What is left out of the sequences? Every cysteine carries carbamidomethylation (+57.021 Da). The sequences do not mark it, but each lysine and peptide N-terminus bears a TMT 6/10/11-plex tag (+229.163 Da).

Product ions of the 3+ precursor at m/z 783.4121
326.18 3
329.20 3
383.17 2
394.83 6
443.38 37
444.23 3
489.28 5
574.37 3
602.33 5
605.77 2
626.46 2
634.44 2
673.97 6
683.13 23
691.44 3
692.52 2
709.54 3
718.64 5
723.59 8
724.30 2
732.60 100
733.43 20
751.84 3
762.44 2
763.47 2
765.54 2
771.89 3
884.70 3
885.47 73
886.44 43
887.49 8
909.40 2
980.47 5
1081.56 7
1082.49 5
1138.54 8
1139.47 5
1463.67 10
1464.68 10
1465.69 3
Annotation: 691.44 (y3) | 394.83 (y4++) | 885.47 (y5) | 443.38 (y5++) | 605.77 (y8++) | 762.44 (b5) | 909.40 (b6) | 980.47 (b7) | 1081.56 (b8) | 1138.54 (b9) | 683.13 (b11++) | 1463.67 (b12) | 732.60 (b12++) | 673.97 (b11-H2O++) | 723.59 (b12-H2O++) | 771.89 (b13-H2O++) | 886.44 (y5 iso1) | 1082.49 (b8 iso1) | 1139.47 (b9 iso1) | 1464.68 (b12 iso1)
Top hit: TQTTTM(ox)ATGPEVPPPW(diox)K
Est. probability: 0.85
Not ruled out: something else (prob. 0.15)
Chemical formula: C98[13C]8H168N22[15N]2O33S | Calculated mass: 2347.2135 Da | Precursor mass error: +0.4 ppm | Share of listed intensity explained: 81% | Bonds covered: 9 of 16 | Protein: Titin (Ttn, A2ASS6) | Taxon: Mus musculus | Observed mass: 2347.214 Da | Order not shown by the fragments: T1-T5, P10-E11, P15-K17

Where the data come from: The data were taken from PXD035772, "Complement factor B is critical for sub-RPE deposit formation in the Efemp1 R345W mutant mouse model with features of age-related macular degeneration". Species of origin: Mus musculus. The protease used was trypsin. Instrument used: Orbitrap Fusion Lumos. Fragmentation used: CID. Fragment masses are of low resolution, good to about 0.5 m/z.